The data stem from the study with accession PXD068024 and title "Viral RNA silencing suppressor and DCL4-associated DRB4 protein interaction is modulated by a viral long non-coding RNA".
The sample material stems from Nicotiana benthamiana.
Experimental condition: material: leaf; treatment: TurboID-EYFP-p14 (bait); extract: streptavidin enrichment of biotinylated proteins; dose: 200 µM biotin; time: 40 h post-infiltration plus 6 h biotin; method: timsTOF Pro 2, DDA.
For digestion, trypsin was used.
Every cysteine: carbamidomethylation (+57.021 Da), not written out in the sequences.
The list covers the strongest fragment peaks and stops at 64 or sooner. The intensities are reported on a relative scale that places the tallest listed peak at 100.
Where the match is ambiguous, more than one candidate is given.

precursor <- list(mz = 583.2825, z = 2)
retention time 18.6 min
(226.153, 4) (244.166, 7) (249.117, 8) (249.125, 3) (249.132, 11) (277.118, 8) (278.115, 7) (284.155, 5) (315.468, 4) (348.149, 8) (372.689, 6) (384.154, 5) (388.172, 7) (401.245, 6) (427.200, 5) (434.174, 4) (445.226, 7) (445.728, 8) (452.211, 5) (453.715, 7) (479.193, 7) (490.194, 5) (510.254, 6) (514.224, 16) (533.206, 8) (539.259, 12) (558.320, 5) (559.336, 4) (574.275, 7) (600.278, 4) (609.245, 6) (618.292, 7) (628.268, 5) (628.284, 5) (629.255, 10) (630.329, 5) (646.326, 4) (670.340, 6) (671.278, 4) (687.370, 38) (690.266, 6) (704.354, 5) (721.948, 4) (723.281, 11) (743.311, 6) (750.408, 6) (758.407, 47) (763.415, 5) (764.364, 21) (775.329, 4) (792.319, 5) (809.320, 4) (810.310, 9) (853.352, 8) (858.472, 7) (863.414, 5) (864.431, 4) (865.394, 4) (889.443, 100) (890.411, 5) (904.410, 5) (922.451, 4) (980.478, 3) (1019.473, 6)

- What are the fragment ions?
  244.17 y2, 558.32 y5, 687.37 y6, 758.41 y7, 889.44 y8, 445.23 y8(2+), 277.12 b2, 479.19 b4, 809.32 b7, 226.15 y2-18, 670.34 y6-17, 249.13 a2, 574.28 p-18(2+), 445.73 y8(2+) iso1

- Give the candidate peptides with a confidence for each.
  FEMAENSIPK
Match probability: 0.99

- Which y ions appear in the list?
  y2, y5, y6, y7 and y8.

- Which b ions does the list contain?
  b2, b4 and b7.